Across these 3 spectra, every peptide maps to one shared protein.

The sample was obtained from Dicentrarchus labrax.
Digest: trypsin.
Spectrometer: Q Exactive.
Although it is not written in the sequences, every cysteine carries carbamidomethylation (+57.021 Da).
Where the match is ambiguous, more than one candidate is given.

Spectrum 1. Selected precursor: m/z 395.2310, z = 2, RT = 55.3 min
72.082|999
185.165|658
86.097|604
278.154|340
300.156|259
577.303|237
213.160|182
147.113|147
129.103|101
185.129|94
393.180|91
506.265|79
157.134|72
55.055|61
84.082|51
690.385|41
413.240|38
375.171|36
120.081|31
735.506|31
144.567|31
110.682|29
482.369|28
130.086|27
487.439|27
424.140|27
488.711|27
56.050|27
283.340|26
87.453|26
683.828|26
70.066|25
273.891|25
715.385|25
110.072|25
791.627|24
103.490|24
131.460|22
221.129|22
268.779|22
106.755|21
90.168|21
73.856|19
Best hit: VLALDMK [99%]
Peak assignments: 72.082 is immonium V, 185.165 is a2, 86.097 is immonium L/I, 278.154 is y2, 300.156 is internal-ALD, 577.303 is y5, 213.160 is b2, 147.113 is y1, 129.103 is y1-H2O, 185.129 is internal-LA, 393.180 is y3, 506.265 is y4, 157.134 is internal-LA-CO, 84.082 is immonium K-NH3, 690.385 is y6, 413.240 is internal-LALD, 375.171 is y3-H2O, 130.086 is y1-NH3

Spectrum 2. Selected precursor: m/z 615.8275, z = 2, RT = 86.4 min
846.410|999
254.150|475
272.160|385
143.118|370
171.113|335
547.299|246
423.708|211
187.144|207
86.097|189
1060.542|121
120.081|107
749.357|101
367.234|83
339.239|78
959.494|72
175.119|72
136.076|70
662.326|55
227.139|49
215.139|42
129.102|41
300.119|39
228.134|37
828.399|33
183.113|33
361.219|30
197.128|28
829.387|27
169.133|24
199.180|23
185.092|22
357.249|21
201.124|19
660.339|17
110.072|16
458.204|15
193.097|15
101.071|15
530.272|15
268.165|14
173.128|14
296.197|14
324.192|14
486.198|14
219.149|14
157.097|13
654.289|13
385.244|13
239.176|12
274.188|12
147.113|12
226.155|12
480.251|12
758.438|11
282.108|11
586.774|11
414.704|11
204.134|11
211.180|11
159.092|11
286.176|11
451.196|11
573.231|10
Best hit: AVTLPSDWSVR [99%]
Peak assignments: 846.410 is y7, 254.150 is b3-H2O, 272.160 is b3, 143.118 is a2, 171.113 is b2, 547.299 is y4, 423.708 is y7++, 187.144 is internal-TL-CO, 86.097 is immonium L/I, 1060.542 is y9, 749.357 is y6, 367.234 is b4-H2O, 959.494 is y8, 175.119 is y1, 662.326 is y5, 215.139 is internal-TL, 300.119 is internal-PSD, 828.399 is y7-H2O, 183.113 is internal-VT-H2O, 361.219 is y3, 197.128 is internal-TL-H2O, 829.387 is y7-NH3, 185.092 is internal-PS, 357.249 is a4, 201.124 is internal-VT, 530.272 is y4-NH3, 173.128 is internal-VT-CO, 486.198 is internal-PSDW, 157.097 is internal-PS-CO, 385.244 is b4, 274.188 is y2, 480.251 is y8++, 282.108 is internal-PSD-H2O, 414.704 is y7-H2O++, 159.092 is immonium W, 573.231 is internal-PSDWS

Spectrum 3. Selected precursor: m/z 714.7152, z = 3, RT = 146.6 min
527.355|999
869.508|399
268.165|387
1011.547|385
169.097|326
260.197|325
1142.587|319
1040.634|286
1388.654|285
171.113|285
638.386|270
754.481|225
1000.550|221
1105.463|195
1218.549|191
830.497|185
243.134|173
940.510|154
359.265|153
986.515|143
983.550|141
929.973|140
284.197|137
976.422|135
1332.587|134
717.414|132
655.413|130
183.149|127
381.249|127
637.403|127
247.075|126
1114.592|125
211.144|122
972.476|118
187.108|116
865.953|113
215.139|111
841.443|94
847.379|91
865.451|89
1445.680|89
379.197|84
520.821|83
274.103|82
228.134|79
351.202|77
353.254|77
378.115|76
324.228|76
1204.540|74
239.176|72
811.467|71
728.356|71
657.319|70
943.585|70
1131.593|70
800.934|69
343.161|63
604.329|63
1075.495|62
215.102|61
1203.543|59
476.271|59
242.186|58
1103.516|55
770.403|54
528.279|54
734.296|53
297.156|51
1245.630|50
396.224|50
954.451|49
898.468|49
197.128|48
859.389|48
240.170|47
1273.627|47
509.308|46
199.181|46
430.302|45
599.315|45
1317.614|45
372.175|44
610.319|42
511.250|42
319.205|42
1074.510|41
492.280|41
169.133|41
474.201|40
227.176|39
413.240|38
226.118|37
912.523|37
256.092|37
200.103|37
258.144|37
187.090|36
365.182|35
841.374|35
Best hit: GLLEELREAMMDVQPAVLK [99%]
Peak assignments: 527.355 is y5, 869.508 is y8, 268.165 is internal-PAV, 1011.547 is b9, 169.097 is internal-PA, 260.197 is y2, 1142.587 is b10, 1388.654 is b12, 171.113 is b2, 638.386 is y6-NH3, 754.481 is y7, 1000.550 is y9, 243.134 is internal-LE, 940.510 is b8, 359.265 is y3, 986.515 is y17++, 983.550 is a9, 929.973 is y16++, 284.197 is b3, 655.413 is y6, 381.249 is internal-PAVL, 247.075 is internal-MD, 1114.592 is a10, 187.108 is internal-DV-CO, 865.953 is y15++ isotope, 215.139 is internal-LE-CO, 865.451 is y15++, 228.134 is internal-VQ, 378.115 is internal-MMD, 811.467 is b7, 1131.593 is y10, 800.934 is y14++, 343.161 is internal-DVQ, 215.102 is internal-DV, 242.186 is y2-H2O, 528.279 is internal-EELR, 297.156 is internal-QPA, 1245.630 is a11, 396.224 is internal-VQPA, 1273.627 is b11, 199.181 is internal-LL-CO, 430.302 is y4, 372.175 is internal-LEE, 474.201 is internal-MDVQ, 227.176 is internal-LL, 413.240 is b4, 226.118 is internal-QP

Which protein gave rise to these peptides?
AB hydrolase-1 domain-containing protein (ephx2, A0A8C4DTQ7).

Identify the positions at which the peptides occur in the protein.
AVTLPSDWSVR (78-88), GLLEELREAMMDVQPAVLK (89-107), VLALDMK (287-293).

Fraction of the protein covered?
Residue count: 37 covered of 561 total (7%).